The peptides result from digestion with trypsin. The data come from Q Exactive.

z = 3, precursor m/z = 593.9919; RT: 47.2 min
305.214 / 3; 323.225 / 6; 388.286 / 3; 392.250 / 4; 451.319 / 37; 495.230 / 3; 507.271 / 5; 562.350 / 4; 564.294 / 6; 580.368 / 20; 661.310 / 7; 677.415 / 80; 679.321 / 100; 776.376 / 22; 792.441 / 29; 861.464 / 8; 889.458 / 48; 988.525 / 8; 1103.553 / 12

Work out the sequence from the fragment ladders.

Precursor (3+) at m/z 593.9919: neutral mass 1778.954 Da.

The y-ion series, read from the C-terminus, with a start of 19.018 (water plus a proton):
y1 451.319: +432.301 = K(+304.21)
y2 580.368: +129.049 = E
y3 677.415: +97.047 = P
y4 792.441: +115.026 = D
Whole peptide (MH+) minus the last y ion: 987.52 = residues not identified by this step

b series (read from the N-terminus; start 1.007, a proton):
b1 392.250: +391.243 = S with the terminal +304.21
b2 507.271: +115.021 = D
b3 564.294: +57.023 = G
b4 679.321: +115.027 = D
b5 776.376: +97.055 = P
b6 889.458: +113.082 = L/I
b7 988.525: +99.067 = V
b8 1103.553: +115.028 = D
From the last b ion to the whole peptide (MH+ - H2O): 658.40 = residues not identified by this step

The matched sequence, [+304.2071]-SDGDPIVDPEK[+304.2071], has a theoretical mass of 1778.955 Da. The mass differences alone cannot distinguish L from I.

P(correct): 0.99
Ion assignments: cleaved tag at 305.214; b1 at 392.250; y1 at 451.319; b2 at 507.271; y2-18 at 562.350; b3 at 564.294; y2 at 580.368; b4-18 at 661.310; y3 at 677.415; b4 at 679.321; b5 at 776.376; y4 at 792.441; a6 at 861.464; b6 at 889.458; b7 at 988.525; b8 at 1103.553